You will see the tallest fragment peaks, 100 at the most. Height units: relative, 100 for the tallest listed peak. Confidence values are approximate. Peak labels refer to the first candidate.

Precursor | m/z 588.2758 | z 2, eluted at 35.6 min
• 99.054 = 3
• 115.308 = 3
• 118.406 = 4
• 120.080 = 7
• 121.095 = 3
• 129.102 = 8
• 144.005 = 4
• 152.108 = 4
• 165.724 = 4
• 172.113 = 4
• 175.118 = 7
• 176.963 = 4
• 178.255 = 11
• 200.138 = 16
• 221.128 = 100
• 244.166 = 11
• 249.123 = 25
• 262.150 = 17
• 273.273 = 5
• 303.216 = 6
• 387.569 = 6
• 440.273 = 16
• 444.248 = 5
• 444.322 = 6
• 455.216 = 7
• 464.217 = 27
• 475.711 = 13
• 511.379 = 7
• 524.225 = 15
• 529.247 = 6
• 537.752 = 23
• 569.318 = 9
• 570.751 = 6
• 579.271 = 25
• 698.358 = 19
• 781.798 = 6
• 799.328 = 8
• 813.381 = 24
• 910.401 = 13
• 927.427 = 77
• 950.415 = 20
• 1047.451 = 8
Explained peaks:
y2 +RK	303.22
y3 +H	440.27
y4 +E	569.32
y5 +E	698.36
y6 +D	813.38
y7 +N	927.43
y7^2	464.22
y8^2 +F	537.75
b2 +TF	249.12
y1-H2O	129.10
y7-NH3	910.40
y7-H2O^2	455.22
a2	221.13
precursor-H2O^2	579.27
imm(F)	120.08
Leading candidate: TFNDEEHRK - 99%
Modified residues: none | Error: +0.3 ppm | Intensity explained: 65% | Residues the ladder does not order: R8-K9

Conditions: Recorded for this sample: organism: Saccharomyces cerevisiae. Protease: trypsin. The method of fragmentation was HCD.